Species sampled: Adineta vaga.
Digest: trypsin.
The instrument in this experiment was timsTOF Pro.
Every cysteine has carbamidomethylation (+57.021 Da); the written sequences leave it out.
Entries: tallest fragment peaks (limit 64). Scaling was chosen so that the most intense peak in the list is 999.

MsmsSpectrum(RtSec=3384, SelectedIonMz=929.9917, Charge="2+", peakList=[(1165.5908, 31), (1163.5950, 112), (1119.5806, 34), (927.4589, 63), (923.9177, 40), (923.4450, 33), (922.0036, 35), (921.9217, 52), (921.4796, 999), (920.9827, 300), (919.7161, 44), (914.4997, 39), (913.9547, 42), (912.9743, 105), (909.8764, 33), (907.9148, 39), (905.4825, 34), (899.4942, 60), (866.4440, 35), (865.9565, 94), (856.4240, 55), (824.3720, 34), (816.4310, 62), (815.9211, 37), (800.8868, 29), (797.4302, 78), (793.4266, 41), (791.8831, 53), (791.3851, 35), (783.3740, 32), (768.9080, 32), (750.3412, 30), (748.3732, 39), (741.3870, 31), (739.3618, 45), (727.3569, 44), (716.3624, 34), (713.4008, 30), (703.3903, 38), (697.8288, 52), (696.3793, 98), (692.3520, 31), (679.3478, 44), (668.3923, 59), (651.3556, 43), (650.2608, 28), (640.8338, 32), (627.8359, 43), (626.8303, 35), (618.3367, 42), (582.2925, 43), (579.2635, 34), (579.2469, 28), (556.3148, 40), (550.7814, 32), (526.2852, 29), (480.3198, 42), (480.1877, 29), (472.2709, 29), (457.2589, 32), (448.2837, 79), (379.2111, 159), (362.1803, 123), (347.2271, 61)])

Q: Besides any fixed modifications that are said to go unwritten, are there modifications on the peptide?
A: None.

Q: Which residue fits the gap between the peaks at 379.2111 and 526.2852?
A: gap=147.0741; residue=phenylalanine (F); residue mass=147.0684

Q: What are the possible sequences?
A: QHIFGLHVANYMTSLK
Certainty: 99%

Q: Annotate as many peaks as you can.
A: {"y3 +SLK": 347.2271, "y4 +T": 448.2837, "y7 +NYM": 856.4240, "y8 +A": 927.4589, "y10 +HV": 1163.5950, "y10^2": 582.2925, "y14^2": 797.4302, "y15^2 +H": 865.9565, "b3 +QHI": 379.2111, "b4 +F": 526.2852, "b6 +GL": 696.3793, "b11^2": 640.8338, "b3-NH3": 362.1803, "b6-NH3": 679.3478, "b7-NH3": 816.4310, "b8-H2O": 914.4997, "b10-NH3^2": 550.7814, "b12-NH3^2": 697.8288, "b13-NH3^2": 748.3732, "b14-H2O^2": 791.3851, "b14-NH3^2": 791.8831, "a6": 668.3923, "p-H2O^2": 920.9827, "p-NH3^2": 921.4796}